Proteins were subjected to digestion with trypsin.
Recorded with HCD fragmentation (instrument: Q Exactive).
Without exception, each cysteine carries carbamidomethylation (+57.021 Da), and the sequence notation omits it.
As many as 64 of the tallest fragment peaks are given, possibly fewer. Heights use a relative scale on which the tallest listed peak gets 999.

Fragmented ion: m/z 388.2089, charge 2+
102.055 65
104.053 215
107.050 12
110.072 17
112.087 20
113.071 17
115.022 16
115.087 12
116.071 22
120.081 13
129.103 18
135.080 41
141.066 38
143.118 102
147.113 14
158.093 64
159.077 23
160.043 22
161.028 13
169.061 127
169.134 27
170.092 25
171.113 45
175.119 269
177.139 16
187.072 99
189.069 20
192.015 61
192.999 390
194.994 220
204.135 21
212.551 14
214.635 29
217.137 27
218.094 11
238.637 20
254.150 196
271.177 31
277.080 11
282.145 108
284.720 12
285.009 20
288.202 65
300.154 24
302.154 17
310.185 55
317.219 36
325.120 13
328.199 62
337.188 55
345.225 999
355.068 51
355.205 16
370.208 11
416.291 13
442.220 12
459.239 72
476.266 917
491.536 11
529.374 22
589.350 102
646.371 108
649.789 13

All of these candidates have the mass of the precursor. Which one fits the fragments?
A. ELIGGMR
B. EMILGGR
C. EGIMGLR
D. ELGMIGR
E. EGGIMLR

Best fit: C
Compare the matched b and y ions: 2 for A, 2 for B, 9 for C, 6 for D and 5 for E.

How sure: very high, 99%
Peak annotations: 102.06 (a1); 104.05 (imm(M)); 112.09 (imm(R-NH3)); 143.12 (GI-CO internal); 158.09 (y1-NH3); 159.08 (a2); 169.06 (b2-H2O); 171.11 (GI internal); 175.12 (y1); 187.07 (b2); 189.07 (MG internal); 238.64 (y4++); 271.18 (y2-NH3); 282.15 (b3-H2O); 288.20 (y2); 300.15 (b3); 302.15 (GIM internal); 328.20 (y3-NH3); 345.23 (y3); 459.24 (y4-NH3); 476.27 (y4); 589.35 (y5); 646.37 (y6)